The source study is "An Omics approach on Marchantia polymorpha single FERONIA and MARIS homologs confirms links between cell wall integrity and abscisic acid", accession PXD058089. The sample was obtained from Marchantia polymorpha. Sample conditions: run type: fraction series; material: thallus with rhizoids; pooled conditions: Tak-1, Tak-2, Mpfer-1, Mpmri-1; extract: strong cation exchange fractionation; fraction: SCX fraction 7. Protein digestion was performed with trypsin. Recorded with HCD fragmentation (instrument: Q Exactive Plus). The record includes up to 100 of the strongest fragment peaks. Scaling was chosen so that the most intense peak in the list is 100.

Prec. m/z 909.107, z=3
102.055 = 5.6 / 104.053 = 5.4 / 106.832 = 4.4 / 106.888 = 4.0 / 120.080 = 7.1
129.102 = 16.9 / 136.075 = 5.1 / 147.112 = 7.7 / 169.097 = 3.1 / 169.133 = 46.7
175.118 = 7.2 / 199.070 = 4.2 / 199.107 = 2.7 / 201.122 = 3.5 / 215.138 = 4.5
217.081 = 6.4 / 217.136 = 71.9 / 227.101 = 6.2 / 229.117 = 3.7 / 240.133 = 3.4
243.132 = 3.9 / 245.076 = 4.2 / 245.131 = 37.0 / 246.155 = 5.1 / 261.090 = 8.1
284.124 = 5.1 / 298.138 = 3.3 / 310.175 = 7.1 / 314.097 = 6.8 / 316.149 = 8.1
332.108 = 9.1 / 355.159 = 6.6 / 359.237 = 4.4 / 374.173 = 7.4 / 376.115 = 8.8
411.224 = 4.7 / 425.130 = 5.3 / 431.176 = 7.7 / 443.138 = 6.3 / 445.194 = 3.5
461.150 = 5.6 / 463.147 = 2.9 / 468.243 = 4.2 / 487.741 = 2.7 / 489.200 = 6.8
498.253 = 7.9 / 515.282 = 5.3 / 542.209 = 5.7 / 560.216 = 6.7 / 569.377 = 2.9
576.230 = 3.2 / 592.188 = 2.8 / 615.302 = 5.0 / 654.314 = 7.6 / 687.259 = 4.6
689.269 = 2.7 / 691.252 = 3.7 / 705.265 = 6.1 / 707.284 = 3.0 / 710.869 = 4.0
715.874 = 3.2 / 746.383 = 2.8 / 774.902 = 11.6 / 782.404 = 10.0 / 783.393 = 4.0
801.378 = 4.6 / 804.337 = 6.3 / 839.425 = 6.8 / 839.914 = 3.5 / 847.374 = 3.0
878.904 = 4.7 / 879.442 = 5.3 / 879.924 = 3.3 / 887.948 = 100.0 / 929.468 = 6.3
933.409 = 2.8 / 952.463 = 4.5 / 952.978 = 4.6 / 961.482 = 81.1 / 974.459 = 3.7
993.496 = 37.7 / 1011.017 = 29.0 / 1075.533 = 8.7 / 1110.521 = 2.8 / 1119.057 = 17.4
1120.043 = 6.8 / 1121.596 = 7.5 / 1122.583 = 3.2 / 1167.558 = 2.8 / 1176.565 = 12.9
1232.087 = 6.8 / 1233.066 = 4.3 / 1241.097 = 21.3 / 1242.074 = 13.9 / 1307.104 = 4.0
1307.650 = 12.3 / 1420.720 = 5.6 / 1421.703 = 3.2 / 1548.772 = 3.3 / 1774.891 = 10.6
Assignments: 147.112 [y1 +K], 310.175 [y2 +Y], 411.224 [y3 +T], 498.253 [y4 +S], 782.404 [y7 +GNI], 839.425 [y8 +G], 993.496 [y10 +PG], 1121.596 [y11 +K], 1307.650 [y13 +GE], 1420.720 [y14 +L], 710.869 [y14++], 746.383 [y15++ +A], 1548.772 [y16 +G], 774.902 [y16++], 1774.891 [y18 +PE], 887.948 [y18++], 961.482 [y19++ +F], 1011.017 [y20++ +V], 1075.533 [y21++ +E], 1119.057 [y22++ +S], 1176.565 [y23++ +D], 1241.097 [y24++ +E], 245.131 [b2 +LM], 374.173 [b3 +E], 489.200 [b4 +D], 576.230 [b5 +S], 705.265 [b6 +E], 804.337 [b7 +V], 129.102 [y1-H2O], 879.442 [y18-NH3++], 952.463 [y19-H2O++], 952.978 [y19-NH3++], 1167.558 [y23-H2O++], 1232.087 [y24-H2O++], 687.259 [b6-H2O], 933.409 [b8-H2O], 217.136 [a2], 199.070 [internal SE-H2O], 199.107 [internal PE-CO], 201.122 [internal IS], 217.081 [internal SE], 227.101 [internal PE], 229.117 [internal EV], 245.076 [internal ED], 261.090 [internal ME], 284.124 [internal PEG], 298.138 [internal SEV-H2O], 314.097 [internal EDS-H2O], 316.149 [internal SEV], 332.108 [internal EDS], 355.159 [internal PEGA], 376.115 [internal MED], 431.176 [internal DSEV], 461.150 [internal EDSE], 463.147 [internal MEDS], 468.243 [internal PEGAL], 102.055 [imm E], 104.053 [imm M], 120.080 [imm F], 136.075 [imm Y]
Best match: LMEDSEVFPEGALGEKPGGGNISTYK (confident)
Intensity explained: 76%
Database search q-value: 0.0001
Organism: Marchantia polymorpha
Residues the ladder does not order: L1-M2, P9-E10, G14-E15, P17-G18, G20-I22